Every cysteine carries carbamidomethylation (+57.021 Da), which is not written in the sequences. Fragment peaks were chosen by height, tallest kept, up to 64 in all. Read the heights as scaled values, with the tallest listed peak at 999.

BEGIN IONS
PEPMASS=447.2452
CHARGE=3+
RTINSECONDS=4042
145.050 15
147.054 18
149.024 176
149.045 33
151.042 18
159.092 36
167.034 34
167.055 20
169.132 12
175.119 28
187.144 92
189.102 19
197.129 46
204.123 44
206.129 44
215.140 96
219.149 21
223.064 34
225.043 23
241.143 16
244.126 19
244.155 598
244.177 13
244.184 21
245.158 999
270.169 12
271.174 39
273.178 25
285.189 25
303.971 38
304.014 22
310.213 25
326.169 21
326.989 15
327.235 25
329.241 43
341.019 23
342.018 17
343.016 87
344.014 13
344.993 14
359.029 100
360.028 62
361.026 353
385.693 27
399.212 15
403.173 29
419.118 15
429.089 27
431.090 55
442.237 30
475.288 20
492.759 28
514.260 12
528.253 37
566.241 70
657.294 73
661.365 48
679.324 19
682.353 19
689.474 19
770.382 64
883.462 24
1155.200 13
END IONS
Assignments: 175.119 is y1+ | 215.140 is a2+ | 385.693 is y6++ | 399.212 is y3+ | 442.237 is y7++ | 492.759 is y8++ | 528.253 is y4+ | 657.294 is y5+ | 770.382 is y6+ | 883.462 is y7+
Top candidate: EIITLLEESHR 90%
Molecular formula: C58H98N16O20; Precursor error: -0.4 ppm; Matched intensity: 10%; Protein: UDP glucuronosyltransferase 5 family, polypeptide E1 isoform X1 (ugt5e1, A0A8M2BET4); Organism: Danio rerio; Precursor neutral mass: 1338.714 Da

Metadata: Source species: Danio rerio. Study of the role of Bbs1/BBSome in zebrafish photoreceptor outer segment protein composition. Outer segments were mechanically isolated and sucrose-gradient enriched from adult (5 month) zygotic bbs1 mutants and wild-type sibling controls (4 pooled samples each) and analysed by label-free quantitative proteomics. Experimental condition: material: photoreceptor outer segments (retina); genotype: bbs1 knockout; time: adult, 5 months; extract: sucrose gradient enriched outer segments. Protease for the digest: trypsin. Acquisition: HCD on Q Exactive HF.